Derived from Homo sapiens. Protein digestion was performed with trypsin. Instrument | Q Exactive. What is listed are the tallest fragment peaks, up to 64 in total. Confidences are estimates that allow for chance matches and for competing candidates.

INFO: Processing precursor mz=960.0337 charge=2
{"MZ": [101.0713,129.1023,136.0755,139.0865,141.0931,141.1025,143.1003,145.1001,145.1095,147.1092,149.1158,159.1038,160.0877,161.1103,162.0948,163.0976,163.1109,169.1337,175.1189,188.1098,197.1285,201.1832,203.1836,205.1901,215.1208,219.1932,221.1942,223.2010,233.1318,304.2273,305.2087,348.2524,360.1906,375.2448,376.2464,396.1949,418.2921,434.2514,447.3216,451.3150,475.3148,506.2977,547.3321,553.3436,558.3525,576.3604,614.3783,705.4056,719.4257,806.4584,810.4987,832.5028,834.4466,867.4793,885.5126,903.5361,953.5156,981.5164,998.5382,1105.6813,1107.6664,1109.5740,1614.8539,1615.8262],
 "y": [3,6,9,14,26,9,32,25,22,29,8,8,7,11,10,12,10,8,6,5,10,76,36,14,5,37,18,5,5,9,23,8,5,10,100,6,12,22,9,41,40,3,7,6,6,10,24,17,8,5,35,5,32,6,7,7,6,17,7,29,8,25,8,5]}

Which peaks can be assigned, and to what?
451.3150 → y1
614.3783 → y2
810.4987 → y4
376.2464 → b1
475.3148 → b2
576.3604 → b3
705.4056 → b4
834.4466 → b5
981.5164 → b6
1109.5740 → b7
558.3525 → b3-H2O
348.2524 → a1
447.3216 → a2
953.5156 → a6
360.1906 → internal PVY
101.0713 → Imm-Q
136.0755 → Imm-Y
305.2087 → tag ion

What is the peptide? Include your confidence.
(itraq8)-AVTEEFQPVYK(itraq8) (confidence 99%)

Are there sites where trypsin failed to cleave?
Zero missed sites.

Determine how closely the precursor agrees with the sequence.
Calculation gives m/z 960.0403, hence an error of -6.9 ppm.